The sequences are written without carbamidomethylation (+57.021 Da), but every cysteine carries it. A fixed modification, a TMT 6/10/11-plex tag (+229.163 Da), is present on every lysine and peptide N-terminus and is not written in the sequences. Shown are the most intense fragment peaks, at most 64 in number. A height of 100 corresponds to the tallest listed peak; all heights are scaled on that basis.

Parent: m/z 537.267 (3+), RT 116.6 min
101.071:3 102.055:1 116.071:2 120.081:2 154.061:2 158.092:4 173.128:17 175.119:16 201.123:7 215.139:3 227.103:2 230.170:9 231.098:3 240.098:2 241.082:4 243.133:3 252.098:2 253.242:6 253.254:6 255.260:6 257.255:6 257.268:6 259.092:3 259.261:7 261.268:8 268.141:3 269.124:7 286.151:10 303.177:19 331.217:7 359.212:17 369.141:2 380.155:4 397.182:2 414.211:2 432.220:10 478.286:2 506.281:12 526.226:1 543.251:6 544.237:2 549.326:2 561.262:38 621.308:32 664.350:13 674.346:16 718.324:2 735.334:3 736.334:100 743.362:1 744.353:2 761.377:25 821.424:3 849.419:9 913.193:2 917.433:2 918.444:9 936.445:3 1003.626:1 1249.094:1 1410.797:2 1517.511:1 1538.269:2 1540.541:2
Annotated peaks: 175.119 y1; 303.177 y2; 432.220 y3; 561.262 y4; 674.346 y5; 761.377 y6; 359.212 b1; 506.281 b2; 621.308 b3; 736.334 b4; 849.419 b5; 936.445 b6; 158.092 y1-NH3; 286.151 y2-NH3; 414.211 y3-H2O; 543.251 y4-H2O; 544.237 y4-NH3; 743.362 y6-H2O; 744.353 y6-NH3; 718.324 b4-H2O; 918.444 b6-H2O; 331.217 a1; 478.286 a2; 821.424 a5; 173.128 internal-LS-CO; 201.123 internal-LS; 215.139 internal-IE-CO; 231.098 internal-EE-CO; 241.082 internal-EE-H2O; 243.133 internal-IE; 259.092 internal-EE; 101.071 Q immonium; 102.055 E immonium; 120.081 F immonium; 230.170 cleaved tag
Ranking:
#1 EFDDLSIEEQR (very high, 99%)
Mods: only the fixed ones
Elemental formula: C66[13C]4H109N16[15N]O26
Explained intensity: 79%
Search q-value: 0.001
Protein: Calcium-transporting ATPase (MGAL_10B034809, A0A8B6G4E0)
Position in protein: 657-667
Organism: Mytilus galloprovincialis
Precursor neutral mass: 1608.779 Da
Order not fixed by the main ion series: none

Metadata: Derived from Mytilus galloprovincialis. Recorded for this sample: material: oocytes; multiplexed conditions: seawater control, DMSO 1.5 M, ethylene glycol 1.5 M, each cryoprotectant with flash freezing or monitored slow freezing; fraction: 1. Protein digestion was performed with trypsin. Instrument for these spectra: LTQ Orbitrap Elite.